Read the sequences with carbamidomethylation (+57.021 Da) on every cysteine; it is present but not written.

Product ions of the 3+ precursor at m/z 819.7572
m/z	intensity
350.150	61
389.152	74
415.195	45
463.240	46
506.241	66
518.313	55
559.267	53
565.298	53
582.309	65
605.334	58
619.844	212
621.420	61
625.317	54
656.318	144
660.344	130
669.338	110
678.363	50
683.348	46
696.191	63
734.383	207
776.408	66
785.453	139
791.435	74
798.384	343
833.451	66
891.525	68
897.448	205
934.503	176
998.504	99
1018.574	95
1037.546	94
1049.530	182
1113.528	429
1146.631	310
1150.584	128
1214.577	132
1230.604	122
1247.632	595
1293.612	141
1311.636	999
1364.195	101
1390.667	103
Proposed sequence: IKYWLSVGAQPTDTVESM[Oxidation]LFR [0.98]
PTMs: oxidation on M18
Theoretical neutral mass: 2456.2410 Da
Intensity explained: 72%
Bond coverage: 9 of 20
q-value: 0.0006
Residues whose order the peaks leave open: I1-A9, M18-R21
Peak identities: 350.150 [internal YW], 518.313 [y4-CH4SO], 582.309 [y4], 656.318 [y11++], 669.338 [y5], 734.383 [y6-CH4SO], 798.384 [y6], 833.451 [y7-CH4SO], 897.448 [y7], 934.503 [y8-CH4SO], 998.504 [y8], 1018.574 [b9], 1049.530 [y9-CH4SO], 1113.528 [y9], 1146.631 [b10], 1150.584 [y10-CH4SO], 1214.577 [y10], 1247.632 [y11-CH4SO], 1293.612 [y11-H2O], 1311.636 [y11]

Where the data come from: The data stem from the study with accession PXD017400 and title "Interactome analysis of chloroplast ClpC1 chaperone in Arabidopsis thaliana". In terms of species, the sample is from Arabidopsis thaliana. Recorded for this sample: material: rosette leaf, StrepTactin affinity eluate. The protein sample was treated with trypsin for digestion. Instrument = Q Exactive.